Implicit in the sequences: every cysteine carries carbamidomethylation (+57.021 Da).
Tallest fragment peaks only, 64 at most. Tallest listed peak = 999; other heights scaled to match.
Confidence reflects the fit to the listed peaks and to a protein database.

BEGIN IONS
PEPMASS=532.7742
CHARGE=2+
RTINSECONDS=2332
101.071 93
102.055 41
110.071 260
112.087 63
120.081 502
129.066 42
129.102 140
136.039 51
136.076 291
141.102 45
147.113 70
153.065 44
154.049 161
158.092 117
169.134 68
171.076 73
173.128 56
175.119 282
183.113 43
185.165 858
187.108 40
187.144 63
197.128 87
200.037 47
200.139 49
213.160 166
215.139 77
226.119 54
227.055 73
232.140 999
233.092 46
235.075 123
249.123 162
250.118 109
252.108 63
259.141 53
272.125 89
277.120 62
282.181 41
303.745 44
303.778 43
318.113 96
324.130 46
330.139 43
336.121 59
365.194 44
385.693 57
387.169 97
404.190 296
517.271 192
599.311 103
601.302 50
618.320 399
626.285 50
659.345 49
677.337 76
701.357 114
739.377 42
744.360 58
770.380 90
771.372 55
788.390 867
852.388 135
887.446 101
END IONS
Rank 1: IVSM(+15.99)TIGDGR [99%]
Theoretical neutral mass: 1063.5332 Da | Precursor mass error: +0.6 ppm | Explained intensity: 58% | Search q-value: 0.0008 | Protein's organism: Drosophila melanogaster
Peak annotations: 112.087 R-NH3 immonium, 158.092 y1-NH3, 175.119 y1, 185.165 a2, 187.108 internal-VS, 187.144 internal-TI-CO, 197.128 internal-TI-H2O, 213.160 b2, 215.139 internal-TI, 232.140 y2, 235.075 internal-SM(+15.99), 259.141 y5++, 282.181 b3-H2O, 318.113 internal-SM(+15.99)T-H2O, 330.139 y3-NH3, 336.121 internal-SM(+15.99)T, 404.190 y4, 517.271 y5, 618.320 y6, 701.357 y7-CH4SO, 788.390 y8-CH4SO, 852.388 y8

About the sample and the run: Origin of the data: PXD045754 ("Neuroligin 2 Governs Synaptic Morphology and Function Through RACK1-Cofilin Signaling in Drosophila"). The sample was taken from Drosophila melanogaster. Sample conditions: extract: affinity pull-down. The protease here was trypsin. Instrument used: Q Exactive. Fragmentation used: HCD.